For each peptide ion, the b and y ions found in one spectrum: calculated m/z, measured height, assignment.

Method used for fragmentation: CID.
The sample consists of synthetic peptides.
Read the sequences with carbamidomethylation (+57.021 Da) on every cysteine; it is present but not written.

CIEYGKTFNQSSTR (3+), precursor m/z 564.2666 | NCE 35
175.119,1% = y1
182.103,1% = y3++
225.619,1% = y4++
274.122,8% = b2
276.167,5% = y2
289.648,1% = y5++
346.670,1% = y6++
363.199,3% = y3
376.176,1% = b6++
403.165,7% = b3
420.204,1% = y7++
450.231,8% = y4
470.728,1% = y8++
500.234,2% = b8++
534.775,3% = y9++
566.228,1% = b4
578.289,4% = y5
621.285,2% = b10++
623.249,1% = b5
644.818,31% = y11++
664.801,1% = b11++
692.332,5% = y6
708.317,25% = b12++
709.339,100% = y12++
751.344,1% = b6
758.840,1% = b13++
765.881,2% = y13++
839.401,3% = y7
852.392,1% = b7
940.448,4% = y8
999.460,1% = b8
1068.543,1% = y9
1113.503,1% = b9
1125.565,1% = y10
1415.626,1% = b12

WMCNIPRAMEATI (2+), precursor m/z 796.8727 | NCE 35
233.150,3% = y2
304.187,3% = y3
318.127,5% = b2
396.208,3% = y7++
433.229,6% = y4
478.158,10% = b3
501.276,4% = y9++
515.242,4% = b8++
558.298,4% = y10++
564.270,6% = y5
580.762,6% = b9++
592.201,9% = b4
635.307,7% = y6
638.313,15% = y11++
645.283,16% = b10++
680.802,36% = b11++
703.833,13% = y12++
705.285,52% = b5
731.325,100% = b12++
791.408,2% = y7
802.337,1% = b6
888.461,90% = y8
958.439,4% = b7
1001.545,6% = y9
1029.476,5% = b8
1115.588,13% = y10
1160.516,19% = b9
1275.618,23% = y11
1289.559,11% = b10
1360.596,12% = b11
1406.659,1% = y12
1461.644,1% = b12

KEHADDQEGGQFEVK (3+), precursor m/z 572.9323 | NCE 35
188.116,1% = y3++
198.106,3% = b3++
246.181,18% = y2
258.145,8% = b2
291.138,3% = b5++
325.679,3% = y5++
348.651,43% = b6++
354.190,6% = y6++
375.224,9% = y3
382.701,7% = y7++
395.204,22% = b3
412.680,49% = b7++
447.222,12% = y8++
466.241,19% = b4
477.202,65% = b8++
505.712,18% = b9++
511.251,48% = y9++
522.292,29% = y4
534.223,11% = b10++
568.765,1% = y10++
581.268,16% = b5
598.252,14% = b11++
626.278,7% = y11++
650.351,9% = y5
661.797,14% = y12++
671.787,11% = b12++
696.295,68% = b6
707.372,33% = y6
730.326,14% = y13++
736.308,70% = b13++
764.394,100% = y7
785.842,27% = b14++
794.847,7% = y14++
824.353,24% = b7
893.436,71% = y8
953.396,3% = b8
1010.417,1% = b9
1021.495,8% = y9
1067.439,1% = b10
1136.522,2% = y10
1195.497,1% = b11
1251.549,1% = y11